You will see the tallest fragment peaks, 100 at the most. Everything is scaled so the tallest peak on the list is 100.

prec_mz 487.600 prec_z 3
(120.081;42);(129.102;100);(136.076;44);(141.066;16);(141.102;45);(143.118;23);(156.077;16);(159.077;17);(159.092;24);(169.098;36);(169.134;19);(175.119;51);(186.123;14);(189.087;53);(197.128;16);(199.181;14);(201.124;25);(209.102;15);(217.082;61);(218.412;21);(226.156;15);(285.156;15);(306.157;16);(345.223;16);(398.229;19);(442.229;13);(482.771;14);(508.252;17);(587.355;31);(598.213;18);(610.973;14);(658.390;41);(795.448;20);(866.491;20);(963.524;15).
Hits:
#1 SEIPAPAHAIEAVR (prob. 99%)
PTMs: none
Cleavages seen: 8 of 13
Precursor neutral mass: 1459.778 Da
Stretches of unproven order: S1-E2, I3-A5, I10-E11, A12-V13
Assigned peaks: 217.082 -> b2; 189.087 -> a2; 175.119 -> y1; 658.390 -> y6; 587.355 -> y5; 795.448 -> y7; 866.491 -> y8; 398.229 -> y7 2+; 345.223 -> y3; 306.157 -> int PAH; 963.524 -> y9

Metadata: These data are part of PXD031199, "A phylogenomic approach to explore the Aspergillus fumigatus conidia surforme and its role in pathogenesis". Sample conditions: material: conidial surface peptides (trypsin shaving); medium: potato dextrose agar. enzyme=trypsin. The instrument was Q Exactive HF.